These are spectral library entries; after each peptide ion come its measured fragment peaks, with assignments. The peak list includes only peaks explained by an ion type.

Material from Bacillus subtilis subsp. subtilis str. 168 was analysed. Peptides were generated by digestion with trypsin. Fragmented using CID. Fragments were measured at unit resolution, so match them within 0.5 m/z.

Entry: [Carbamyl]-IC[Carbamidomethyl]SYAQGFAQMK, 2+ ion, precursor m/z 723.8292
	[278.20,99] [y2]
	[317.15,68] [b2]
	[386.08,174] [b3-H2O]
	[388.23,79] [y3-H2O]
	[404.10,70] [b3]
	[406.22,161] [y3]
	[477.19,398] [y4]
	[549.22,458] [b4-H2O]
	[567.12,245] [b4]
	[610.28,112] [a5]
	[624.34,129] [y5]
	[636.95,144] [y11-H2O^2]
	[638.21,389] [b5]
	[645.77,1000] [y11^2]
	[681.37,765] [y6]
	[714.72,235] [precursor-H2O^2]
	[792.50,66] [y7-NH3]
	[809.46,478] [y7]
	[823.40,312] [b7]
	[880.48,933] [y8]
	[970.23,507] [b8]
	[1013.51,72] [a9]
	[1041.40,392] [b9]
	[1043.48,93] [y9]
	[1130.66,207] [y10]
	[1169.57,108] [b10]
	[1300.60,281] [b11]
Est. probability: 90%